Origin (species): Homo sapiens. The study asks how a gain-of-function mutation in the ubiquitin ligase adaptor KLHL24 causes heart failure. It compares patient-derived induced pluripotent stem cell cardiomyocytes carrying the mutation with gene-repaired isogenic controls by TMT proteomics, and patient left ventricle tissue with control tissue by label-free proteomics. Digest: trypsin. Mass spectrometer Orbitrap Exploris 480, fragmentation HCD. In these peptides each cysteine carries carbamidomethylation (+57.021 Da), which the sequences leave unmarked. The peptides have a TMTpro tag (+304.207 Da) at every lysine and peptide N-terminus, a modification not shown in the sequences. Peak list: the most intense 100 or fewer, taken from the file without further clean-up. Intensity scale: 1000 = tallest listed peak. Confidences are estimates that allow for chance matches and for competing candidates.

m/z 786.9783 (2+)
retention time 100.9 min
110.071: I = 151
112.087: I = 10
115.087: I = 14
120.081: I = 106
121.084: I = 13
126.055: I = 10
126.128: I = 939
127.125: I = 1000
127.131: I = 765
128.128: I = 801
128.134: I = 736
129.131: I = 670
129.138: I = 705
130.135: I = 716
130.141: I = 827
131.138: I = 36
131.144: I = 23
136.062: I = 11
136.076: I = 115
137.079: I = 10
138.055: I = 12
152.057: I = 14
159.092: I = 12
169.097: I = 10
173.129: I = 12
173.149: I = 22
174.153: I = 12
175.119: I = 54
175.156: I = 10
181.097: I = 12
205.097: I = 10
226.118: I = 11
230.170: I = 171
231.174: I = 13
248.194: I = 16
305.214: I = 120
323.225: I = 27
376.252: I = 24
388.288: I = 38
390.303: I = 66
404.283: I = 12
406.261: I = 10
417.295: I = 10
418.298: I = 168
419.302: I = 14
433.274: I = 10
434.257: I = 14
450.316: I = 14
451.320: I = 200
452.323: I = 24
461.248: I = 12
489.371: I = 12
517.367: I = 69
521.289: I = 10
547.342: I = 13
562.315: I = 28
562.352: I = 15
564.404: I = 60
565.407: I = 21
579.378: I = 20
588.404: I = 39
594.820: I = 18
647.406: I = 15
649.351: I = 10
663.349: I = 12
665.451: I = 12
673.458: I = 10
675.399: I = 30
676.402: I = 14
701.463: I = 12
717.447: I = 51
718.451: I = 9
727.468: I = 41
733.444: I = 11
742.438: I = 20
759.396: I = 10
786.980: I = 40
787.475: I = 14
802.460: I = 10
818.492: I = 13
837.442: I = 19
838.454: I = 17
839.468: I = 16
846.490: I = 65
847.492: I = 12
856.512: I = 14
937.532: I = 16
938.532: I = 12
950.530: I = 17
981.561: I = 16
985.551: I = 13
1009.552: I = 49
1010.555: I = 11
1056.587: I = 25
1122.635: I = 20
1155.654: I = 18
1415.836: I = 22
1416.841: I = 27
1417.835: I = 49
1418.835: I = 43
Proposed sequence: LVAEEYLK
Match probability: 99%
Error: +0.0 ppm
Matched intensity: 86%
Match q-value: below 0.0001
From protein: PH and SEC7 domain-containing protein 3 (PSD3, Q9NYI0)
Organism: Homo sapiens
Neutral mass: 1571.942 Da
Order not fixed by the main ion series: none
Peak annotations: [(126.128, "reporter"), (127.125, "reporter"), (127.131, "reporter"), (128.128, "reporter"), (128.134, "reporter"), (129.131, "reporter"), (129.138, "reporter"), (130.135, "reporter"), (130.141, "reporter"), (131.138, "reporter"), (131.144, "reporter"), (136.076, "imm Y"), (137.079, "imm Y isotope"), (305.214, "cleaved tag"), (390.303, "a1+"), (418.298, "b1+"), (419.302, "b1+ isotope"), (451.320, "y1+"), (452.323, "y1+ isotope"), (489.371, "a2+"), (517.367, "b2+"), (564.404, "y2+"), (565.407, "y2+ isotope"), (588.404, "b3+"), (717.447, "b4+"), (718.451, "b4+ isotope"), (727.468, "y3+"), (786.980, "p++"), (787.475, "p++ isotope"), (818.492, "a5+"), (846.490, "b5+"), (847.492, "b5+ isotope"), (856.512, "y4+"), (981.561, "a6+"), (985.551, "y5+"), (1009.552, "b6+"), (1010.555, "b6+ isotope"), (1056.587, "y6+"), (1122.635, "b7+"), (1155.654, "y7+")]